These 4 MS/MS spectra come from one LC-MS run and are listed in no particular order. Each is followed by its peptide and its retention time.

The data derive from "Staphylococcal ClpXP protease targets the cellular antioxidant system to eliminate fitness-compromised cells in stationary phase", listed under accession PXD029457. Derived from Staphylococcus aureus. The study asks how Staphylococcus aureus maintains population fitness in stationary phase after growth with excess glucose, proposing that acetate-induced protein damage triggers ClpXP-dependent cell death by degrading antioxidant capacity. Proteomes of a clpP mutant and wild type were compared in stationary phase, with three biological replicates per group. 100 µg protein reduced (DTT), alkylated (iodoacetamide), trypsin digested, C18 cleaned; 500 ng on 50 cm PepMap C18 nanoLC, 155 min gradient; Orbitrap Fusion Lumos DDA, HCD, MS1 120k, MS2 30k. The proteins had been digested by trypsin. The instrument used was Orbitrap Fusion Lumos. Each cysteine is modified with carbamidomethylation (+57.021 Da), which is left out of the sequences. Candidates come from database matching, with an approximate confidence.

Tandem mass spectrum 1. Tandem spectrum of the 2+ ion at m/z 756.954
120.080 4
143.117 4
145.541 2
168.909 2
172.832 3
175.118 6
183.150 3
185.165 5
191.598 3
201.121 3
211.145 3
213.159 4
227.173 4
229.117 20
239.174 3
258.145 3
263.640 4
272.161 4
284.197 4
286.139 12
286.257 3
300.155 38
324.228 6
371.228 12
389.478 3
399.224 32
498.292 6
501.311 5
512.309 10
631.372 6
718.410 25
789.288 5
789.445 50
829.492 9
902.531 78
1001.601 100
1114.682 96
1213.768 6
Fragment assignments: y1 +R at 175.118 | y5 at 631.372 | y6 +S at 718.410 | y7 +A at 789.445 | y8 +I at 902.531 | y9 +V at 1001.601 | y10 +I at 1114.682 | b2 +ID at 229.117 | b3 +A at 300.155 | b4 +V at 399.224 | b5 +I at 512.309 | a2 at 201.121 | a3 at 272.161 | a4 at 371.228 | internal VI-CO at 185.165 | internal VI at 213.159 | internal IL at 227.173 | internal AVI at 284.197 | internal DAV at 286.139
Sequences that fit:
- IDAVIVIASTILER (very strong)
RT: 128.5 min

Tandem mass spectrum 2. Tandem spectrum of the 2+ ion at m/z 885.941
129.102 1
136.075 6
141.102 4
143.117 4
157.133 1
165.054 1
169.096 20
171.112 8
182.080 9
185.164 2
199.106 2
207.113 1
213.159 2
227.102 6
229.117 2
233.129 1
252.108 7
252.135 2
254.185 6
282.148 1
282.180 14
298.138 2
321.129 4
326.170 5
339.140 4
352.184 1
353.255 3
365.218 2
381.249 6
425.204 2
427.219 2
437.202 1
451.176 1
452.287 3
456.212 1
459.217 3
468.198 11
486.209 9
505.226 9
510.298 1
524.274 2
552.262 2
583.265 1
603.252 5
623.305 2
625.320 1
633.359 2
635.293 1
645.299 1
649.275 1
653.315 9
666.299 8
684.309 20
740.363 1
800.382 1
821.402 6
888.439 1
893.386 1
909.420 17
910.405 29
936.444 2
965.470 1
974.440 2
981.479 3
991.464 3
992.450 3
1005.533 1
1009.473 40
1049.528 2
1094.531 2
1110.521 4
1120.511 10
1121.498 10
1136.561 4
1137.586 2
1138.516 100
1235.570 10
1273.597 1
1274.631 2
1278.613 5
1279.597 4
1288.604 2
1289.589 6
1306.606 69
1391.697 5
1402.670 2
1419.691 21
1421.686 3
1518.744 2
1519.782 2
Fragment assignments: y1 +Y at 182.080 | y3 +VA at 352.184 | y6 +PAI at 633.359 | y14 at 1519.782 | b2 +NH at 252.108 | b3 +S at 339.140 | b4 +F at 486.209 | b5 +P at 583.265 | b6 +T at 684.309 | b8 +PE at 910.405 | b9 +V at 1009.473 | b10 +E at 1138.516 | b11 +P at 1235.570 | b12 +A at 1306.606 | b13 +I at 1419.691 | b14 +V at 1518.744 | b3-H2O at 321.129 | b4-H2O at 468.198 | b6-H2O at 666.299 | b8-NH3 at 893.386 | b9-H2O at 991.464 | b9-NH3 at 992.450 | b10-H2O at 1120.511 | b10-NH3 at 1121.498 | b12-H2O at 1288.604 | b12-NH3 at 1289.589 | b12-NH3++ at 645.299 | b13-NH3 at 1402.670 | a9 at 981.479 | a10 at 1110.521 | a12 at 1278.613 | a13 at 1391.697 | internal PA-CO at 141.102 | internal VA-CO at 143.117 | internal PA at 169.096 | internal VA at 171.112 | internal IV-CO at 185.164 | internal PT at 199.106 | internal IV at 213.159 | internal PE at 227.102 | internal EV at 229.117 | internal PAI at 282.180 | internal EPA at 298.138 | internal PEV at 326.170 | internal PAIV at 381.249 | internal PTPE at 425.204 | internal TPEV at 427.219 | internal PAIVA at 452.287 | internal PTPEV at 524.274 | internal PEVEP at 552.262 | internal PEVEPA at 623.305 | internal PTPEVE at 653.315 | immonium Y at 136.075
Sequences that fit:
- NHSFPTPEVEPAIVAY (very strong)
RT: 87.7 min

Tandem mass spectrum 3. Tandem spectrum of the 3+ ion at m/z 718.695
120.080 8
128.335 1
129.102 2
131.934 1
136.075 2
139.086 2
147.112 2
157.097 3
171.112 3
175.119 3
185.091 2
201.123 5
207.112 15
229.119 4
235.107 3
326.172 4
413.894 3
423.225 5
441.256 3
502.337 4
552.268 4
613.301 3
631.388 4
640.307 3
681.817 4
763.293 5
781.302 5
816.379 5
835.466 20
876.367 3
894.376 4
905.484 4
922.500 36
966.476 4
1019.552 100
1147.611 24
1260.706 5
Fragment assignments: y1 +R at 175.119 | y4 +ITI at 502.337 | y5 +E at 631.388 | y7 +GF at 835.466 | y8 +S at 922.500 | y9 +P at 1019.552 | y11 +GA at 1147.611 | y12 +L at 1260.706 | b2 +SF at 235.107 | b7 at 781.302 | b8 +L at 894.376 | y8-NH3 at 905.484 | b7-H2O at 763.293 | b8-H2O at 876.367 | a2 at 207.112 | internal PS-CO at 157.097 | internal LG at 171.112 | internal PS at 185.091 | immonium F at 120.080
Sequences that fit:
- SFSDDQTLLGAPSGFEITIR (very strong)
RT: 119.8 min

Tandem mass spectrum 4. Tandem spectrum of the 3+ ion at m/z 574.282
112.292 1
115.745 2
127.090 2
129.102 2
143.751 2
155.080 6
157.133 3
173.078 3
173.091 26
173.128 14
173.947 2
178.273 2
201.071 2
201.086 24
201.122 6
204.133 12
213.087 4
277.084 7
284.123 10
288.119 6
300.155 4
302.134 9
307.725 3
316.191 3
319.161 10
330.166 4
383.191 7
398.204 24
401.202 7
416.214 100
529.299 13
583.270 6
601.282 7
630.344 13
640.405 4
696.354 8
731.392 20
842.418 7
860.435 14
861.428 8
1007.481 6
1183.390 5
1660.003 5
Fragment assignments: y2 +GK at 204.133 | y3 +N[+0.9840] at 319.161 | y4 +P at 416.214 | y5 +L at 529.299 | y6 +T at 630.344 | y7 +T at 731.392 | y8 +E at 860.435 | b2 +AE at 201.086 | b3 +T at 302.134 | b4 +V at 401.202 | b6 +EA at 601.282 | y1-H2O at 129.102 | y4-H2O at 398.204 | y8-H2O at 842.418 | b3-H2O at 284.123 | b4-H2O at 383.191 | b6-H2O at 583.270 | b7-H2O at 696.354 | a2 at 173.091 | internal TV-CO at 173.128 | internal TV at 201.122 | internal PN[+0.9840] at 213.087 | internal M[+15.9949]E at 277.084 | internal VEA at 300.155 | internal ETV at 330.166
Sequences that fit:
- AETVEALM[+15.9949]ETTLPN[+0.9840]GK (very strong)
RT: 52.5 min